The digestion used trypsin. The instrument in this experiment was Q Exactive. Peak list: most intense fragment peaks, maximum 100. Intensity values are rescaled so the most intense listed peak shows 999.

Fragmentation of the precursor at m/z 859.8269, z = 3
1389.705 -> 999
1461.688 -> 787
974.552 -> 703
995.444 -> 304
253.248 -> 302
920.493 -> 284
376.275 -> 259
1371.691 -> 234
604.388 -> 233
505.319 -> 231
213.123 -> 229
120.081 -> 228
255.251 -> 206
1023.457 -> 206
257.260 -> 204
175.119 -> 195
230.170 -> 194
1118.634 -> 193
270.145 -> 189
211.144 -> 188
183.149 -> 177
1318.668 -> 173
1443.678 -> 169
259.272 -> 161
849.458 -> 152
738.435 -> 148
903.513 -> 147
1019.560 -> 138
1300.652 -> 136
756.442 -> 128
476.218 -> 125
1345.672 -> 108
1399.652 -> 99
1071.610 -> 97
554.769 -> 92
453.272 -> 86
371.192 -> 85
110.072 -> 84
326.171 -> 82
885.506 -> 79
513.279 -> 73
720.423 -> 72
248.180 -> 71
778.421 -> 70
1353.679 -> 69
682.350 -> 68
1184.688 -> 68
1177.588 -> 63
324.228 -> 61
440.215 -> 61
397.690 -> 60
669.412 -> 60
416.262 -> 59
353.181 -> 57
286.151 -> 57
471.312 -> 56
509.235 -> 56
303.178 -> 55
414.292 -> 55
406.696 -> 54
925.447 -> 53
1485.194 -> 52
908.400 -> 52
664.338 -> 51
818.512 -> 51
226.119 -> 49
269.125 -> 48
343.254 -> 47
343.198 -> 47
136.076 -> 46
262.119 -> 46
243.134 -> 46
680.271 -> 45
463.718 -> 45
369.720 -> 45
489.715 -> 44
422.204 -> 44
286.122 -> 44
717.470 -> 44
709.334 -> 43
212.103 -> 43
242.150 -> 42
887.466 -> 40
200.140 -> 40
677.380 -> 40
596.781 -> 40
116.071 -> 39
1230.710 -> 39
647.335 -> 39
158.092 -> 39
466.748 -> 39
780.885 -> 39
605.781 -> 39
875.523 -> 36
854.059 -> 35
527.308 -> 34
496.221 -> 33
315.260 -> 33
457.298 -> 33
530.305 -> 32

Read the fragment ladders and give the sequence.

From precursor m/z 859.8269 and charge 3+, the neutral mass comes to 2576.459 Da.

y ions, from the C-terminus, starting at water plus a proton (19.018):
y1 376.275: +357.257 = K(+229.16)
y2 505.319: +129.044 = E
y3 604.388: +99.069 = V
y4 717.470: +113.082 = L/I
y5 818.512: +101.042 = T
From the last y ion up to MH+: 1758.95 = an unresolved gap

For the b series, read from the N-terminus and start from a proton (1.007):
b1 343.254: +342.247 = L/I with the terminal +229.16
b2 414.292: +71.038 = A
b3 471.312: +57.020 = G
b5 669.412: +198.100 = tentatively P + T, order unknown
b6 756.442: +87.030 = S
b7 903.513: +147.071 = F
b8 974.552: +71.039 = A
b9 1071.610: +97.058 = P
b10 1184.688: +113.078 = L/I

Across the two ladders, b 1184.688 to the complement of y 818.512: 575.27 = an unresolved gap

Together the steps give [TMT6plex]-LAG<198.100>SFAPL<575.27>TLVEK[TMT6plex], with each open stretch written as its mass. Mass does not tell L from I, so L stands for either.

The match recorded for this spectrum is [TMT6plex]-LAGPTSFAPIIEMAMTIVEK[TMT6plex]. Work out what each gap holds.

PT accounts for the 198.100 gap (calc. 198.100).
IEMAM accounts for the 575.27 gap (calc. 575.245).
Peptide mass: 2576.436 Da (calculated).

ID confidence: fairly high
Ions assigned: 376.275 -> y1 +K[TMT6plex] | 505.319 -> y2 +E | 604.388 -> y3 +V | 717.470 -> y4 +I | 818.512 -> y5 +T | 343.254 -> b1 +[TMT6plex]-L | 414.292 -> b2 +A | 471.312 -> b3 +G | 669.412 -> b5 +PT | 756.442 -> b6 +S | 903.513 -> b7 +F | 974.552 -> b8 +A | 1071.610 -> b9 +P | 1184.688 -> b10 +I | 738.435 -> b6-H2O | 885.506 -> b7-H2O | 315.260 -> a1 | 875.523 -> a7 | 226.119 -> internal-AGP | 324.228 -> internal-PII | 453.272 -> internal-PIIE | 120.081 -> Imm-F | 230.170 -> cleaved tag